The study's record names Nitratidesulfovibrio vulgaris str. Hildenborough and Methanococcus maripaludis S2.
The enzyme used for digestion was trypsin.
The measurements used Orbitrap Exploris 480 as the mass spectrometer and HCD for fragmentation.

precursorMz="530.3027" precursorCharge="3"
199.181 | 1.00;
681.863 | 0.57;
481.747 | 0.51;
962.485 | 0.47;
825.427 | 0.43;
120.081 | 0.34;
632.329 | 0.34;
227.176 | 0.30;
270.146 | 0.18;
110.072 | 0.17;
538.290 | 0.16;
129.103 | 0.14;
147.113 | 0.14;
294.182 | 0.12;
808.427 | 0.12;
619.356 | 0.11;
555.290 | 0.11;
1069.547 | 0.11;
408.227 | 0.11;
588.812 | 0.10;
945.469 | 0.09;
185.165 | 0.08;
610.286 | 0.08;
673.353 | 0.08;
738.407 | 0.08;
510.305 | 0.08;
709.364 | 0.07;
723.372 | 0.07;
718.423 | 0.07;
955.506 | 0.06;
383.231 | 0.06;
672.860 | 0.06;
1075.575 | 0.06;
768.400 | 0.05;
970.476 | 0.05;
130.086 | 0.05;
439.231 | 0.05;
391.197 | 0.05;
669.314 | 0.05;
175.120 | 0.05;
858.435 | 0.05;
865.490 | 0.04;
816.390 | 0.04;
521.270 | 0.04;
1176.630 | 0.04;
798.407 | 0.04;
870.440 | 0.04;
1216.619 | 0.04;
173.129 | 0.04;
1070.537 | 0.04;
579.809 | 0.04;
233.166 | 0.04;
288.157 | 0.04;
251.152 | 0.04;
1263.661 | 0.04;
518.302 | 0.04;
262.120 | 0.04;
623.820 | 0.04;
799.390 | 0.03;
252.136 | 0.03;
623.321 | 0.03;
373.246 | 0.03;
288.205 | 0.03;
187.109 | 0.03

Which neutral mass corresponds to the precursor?
From (m/z − 1.00728) × 3 we get 1587.886 Da.

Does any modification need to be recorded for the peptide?
No, none to report.

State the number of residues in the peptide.
14 amino acid residues.

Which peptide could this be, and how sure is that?
LIVSTIHGNVFNFK [0.99]

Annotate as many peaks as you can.
- y1, 147.113
- y2, 294.182
- y3, 408.227
- y4, 555.290
- y6, 768.400
- y7, 825.427
- y8, 962.485
- y8++, 481.747
- y9, 1075.575
- y9++, 538.290
- y10++, 588.812
- y11, 1263.661
- y11++, 632.329
- y12++, 681.863
- y13++, 738.407
- b2, 227.176
- y1-H2O, 129.103
- y1-NH3, 130.086
- y3-NH3, 391.197
- y8-NH3, 945.469
- y10-H2O++, 579.809
- y11-H2O++, 623.321
- y11-NH3++, 623.820
- y12-H2O++, 672.860
- y12-NH3++, 673.353
- a2, 199.181
- int VS, 187.109
- int IH, 251.152
- int FN, 262.120
- int VST-H2O, 270.146
- int VST, 288.157
- int STIH, 439.231
- imm H, 110.072
- imm F, 120.081

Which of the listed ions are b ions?
b2.

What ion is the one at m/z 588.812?
The ion y10++ accounts for m/z 588.812: the last 10 residues (TIHGNVFNFK), charge 2+.